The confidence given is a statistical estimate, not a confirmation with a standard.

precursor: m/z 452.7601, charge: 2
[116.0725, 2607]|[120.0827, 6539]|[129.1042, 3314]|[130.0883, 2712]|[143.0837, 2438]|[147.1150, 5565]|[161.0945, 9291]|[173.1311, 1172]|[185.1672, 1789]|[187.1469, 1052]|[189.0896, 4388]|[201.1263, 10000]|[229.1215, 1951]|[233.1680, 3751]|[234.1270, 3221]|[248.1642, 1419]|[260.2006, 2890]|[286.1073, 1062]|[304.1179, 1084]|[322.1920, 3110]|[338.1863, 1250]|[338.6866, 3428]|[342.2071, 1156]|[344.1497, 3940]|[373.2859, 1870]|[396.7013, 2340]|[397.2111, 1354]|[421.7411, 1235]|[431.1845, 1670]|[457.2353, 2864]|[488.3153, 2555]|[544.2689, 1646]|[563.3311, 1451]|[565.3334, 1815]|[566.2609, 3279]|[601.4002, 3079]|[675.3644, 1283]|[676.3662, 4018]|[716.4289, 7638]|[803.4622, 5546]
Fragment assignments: 161.0945 [a2], 716.4289 [y6], 147.1150 [y1], 803.4622 [y7], 189.0896 [b2], 344.1497 [int. DID], 129.1042 [y1-H2O], 601.4002 [y5], 260.2006 [y2], 457.2353 [int. DIDL], 130.0883 [y1-NH3], 488.3153 [y4], 373.2859 [y3], 431.1845 [int. SDID], 342.2071 [int. IDL], 304.1179 [b3], 286.1073 [b3-H2O]
Putative peptide: TSDIDLIK (0.99)
Modified residues: none; Error: +15.8 ppm; Explained intensity: 49%; Bonds covered: 7 of 7; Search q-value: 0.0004; Neutral mass: 903.506 Da; Residues whose order the peaks leave open: none

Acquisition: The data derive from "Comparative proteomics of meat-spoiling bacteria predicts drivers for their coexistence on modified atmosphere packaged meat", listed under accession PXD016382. The sample: material: bacterial cells; medium: meat simulation medium; time: exponential growth phase. The protease used was trypsin. Tandem mass spectra were obtained on Q Exactive HF-X by means of HCD fragmentation.